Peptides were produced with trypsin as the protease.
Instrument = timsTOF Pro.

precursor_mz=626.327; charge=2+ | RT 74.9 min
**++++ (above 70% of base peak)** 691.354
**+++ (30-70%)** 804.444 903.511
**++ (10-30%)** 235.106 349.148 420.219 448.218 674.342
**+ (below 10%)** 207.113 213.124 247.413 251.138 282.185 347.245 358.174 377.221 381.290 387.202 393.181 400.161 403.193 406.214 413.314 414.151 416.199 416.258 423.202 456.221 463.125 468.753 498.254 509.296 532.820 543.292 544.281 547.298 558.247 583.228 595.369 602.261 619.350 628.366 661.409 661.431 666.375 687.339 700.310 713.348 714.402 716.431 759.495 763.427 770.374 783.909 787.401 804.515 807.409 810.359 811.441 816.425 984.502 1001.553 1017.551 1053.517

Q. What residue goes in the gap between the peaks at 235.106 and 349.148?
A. Between the peaks lies a gap of 114.042, matching asparagine (N), for which the residue mass is 114.043.

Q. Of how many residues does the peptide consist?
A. 11 residues long.

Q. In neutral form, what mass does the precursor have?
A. Mass (neutral) 1250.639 Da, computed as (m/z − 1.00728) × 2.

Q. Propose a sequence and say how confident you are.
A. {"SFNVIGSMQLR": "firm, 99%"}

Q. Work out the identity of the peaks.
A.
- a2, 207.113
- b2, 235.106
- b3, 349.148
- y3, 416.258
- b4, 448.218
- b5-H2O, 543.292
- b5-NH3, 544.281
- y4, 547.298
- y6-NH3, 674.342
- b7-H2O, 687.339
- y6, 691.354
- y7-NH3, 787.401
- y7, 804.444
- y8, 903.511
- y9, 1017.551

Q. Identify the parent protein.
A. PIGF/3-ketodihydrosphingosine reductase fusion protein (SPCC1450.15, Q9Y7P2), residues 435 to 445.

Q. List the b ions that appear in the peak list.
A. b2, b3 and b4.

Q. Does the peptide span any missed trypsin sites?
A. It has none.